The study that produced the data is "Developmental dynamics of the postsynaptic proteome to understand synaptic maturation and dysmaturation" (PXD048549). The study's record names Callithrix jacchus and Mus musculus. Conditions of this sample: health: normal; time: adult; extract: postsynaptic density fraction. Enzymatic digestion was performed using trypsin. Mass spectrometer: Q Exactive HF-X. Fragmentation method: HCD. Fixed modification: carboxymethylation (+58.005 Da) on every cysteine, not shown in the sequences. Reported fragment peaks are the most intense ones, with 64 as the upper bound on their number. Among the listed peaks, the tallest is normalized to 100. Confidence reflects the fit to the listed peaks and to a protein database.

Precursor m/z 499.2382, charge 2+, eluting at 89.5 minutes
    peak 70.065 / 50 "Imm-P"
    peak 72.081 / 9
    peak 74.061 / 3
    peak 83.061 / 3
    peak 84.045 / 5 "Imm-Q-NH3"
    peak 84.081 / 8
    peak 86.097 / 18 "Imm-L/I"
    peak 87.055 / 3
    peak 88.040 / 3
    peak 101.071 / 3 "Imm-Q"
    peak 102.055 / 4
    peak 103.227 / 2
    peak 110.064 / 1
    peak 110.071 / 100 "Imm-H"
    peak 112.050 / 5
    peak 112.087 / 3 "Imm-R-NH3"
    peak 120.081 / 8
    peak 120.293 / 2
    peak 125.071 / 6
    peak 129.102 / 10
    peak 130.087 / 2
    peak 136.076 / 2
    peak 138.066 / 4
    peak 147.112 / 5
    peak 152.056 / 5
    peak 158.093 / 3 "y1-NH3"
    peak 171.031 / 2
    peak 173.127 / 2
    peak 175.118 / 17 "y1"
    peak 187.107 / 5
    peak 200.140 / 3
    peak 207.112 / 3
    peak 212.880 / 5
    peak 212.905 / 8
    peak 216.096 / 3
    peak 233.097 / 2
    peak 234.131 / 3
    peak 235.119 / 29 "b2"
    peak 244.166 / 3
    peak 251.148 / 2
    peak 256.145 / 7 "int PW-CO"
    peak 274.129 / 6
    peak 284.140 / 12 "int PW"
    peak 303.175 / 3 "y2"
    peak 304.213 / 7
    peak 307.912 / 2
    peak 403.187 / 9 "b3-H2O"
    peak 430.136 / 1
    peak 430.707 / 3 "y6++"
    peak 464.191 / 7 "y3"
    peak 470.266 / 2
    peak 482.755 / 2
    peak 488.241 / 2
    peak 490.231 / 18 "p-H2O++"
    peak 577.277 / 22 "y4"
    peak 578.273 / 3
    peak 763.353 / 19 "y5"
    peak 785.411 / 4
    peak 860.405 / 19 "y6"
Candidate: HPWICQR 99%
Calculated mass: 996.4600 Da; Error: +1.9 ppm; Intensity explained: 70%; Backbone bonds with an ion: 6 of 6; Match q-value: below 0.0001; Observed mass: 996.462 Da; Order taken from the database: none